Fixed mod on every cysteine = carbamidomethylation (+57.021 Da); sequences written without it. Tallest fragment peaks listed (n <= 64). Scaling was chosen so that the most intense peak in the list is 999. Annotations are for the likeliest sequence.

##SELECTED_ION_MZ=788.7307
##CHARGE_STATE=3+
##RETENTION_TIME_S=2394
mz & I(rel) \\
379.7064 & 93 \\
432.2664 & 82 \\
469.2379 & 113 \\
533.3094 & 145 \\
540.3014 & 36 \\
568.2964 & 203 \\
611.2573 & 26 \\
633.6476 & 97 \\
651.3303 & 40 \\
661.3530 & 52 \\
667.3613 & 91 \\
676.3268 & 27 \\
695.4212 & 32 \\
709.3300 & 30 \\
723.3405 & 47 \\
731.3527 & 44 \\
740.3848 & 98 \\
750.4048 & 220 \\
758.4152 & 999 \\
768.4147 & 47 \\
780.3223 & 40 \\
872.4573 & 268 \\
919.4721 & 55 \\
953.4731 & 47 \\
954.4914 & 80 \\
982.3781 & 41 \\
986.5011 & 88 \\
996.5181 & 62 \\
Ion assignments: y(5) = 533.3094; y(6) +Q = 661.3530; y(7) +P = 758.4152; y(7)++ = 379.7064; y(8) +N = 872.4573; y(9) +N = 986.5011; b(5) = 568.2964; b(6) +V = 667.3613; b(7) +T = 768.4147; b(9) +VE = 996.5181; y(13)-NH3++ = 676.3268; b(7)-H2O = 750.4048; a(5) = 540.3014
Potential peptides:
1) VPEIEVTVEGPNNNNPQTSAVR	90%
Chemical formula: C99H162N30O37
Share of listed intensity explained: 73%
Organism: Homo sapiens

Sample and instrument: Sample origin: Homo sapiens. Sample conditions: strain: MV4-11; material: acute myeloid leukaemia cell line cells; health: acute myeloid leukaemia; extract: phosphopeptide enrichment (TiO2). Digestion: trypsin. Acquired on Q Exactive.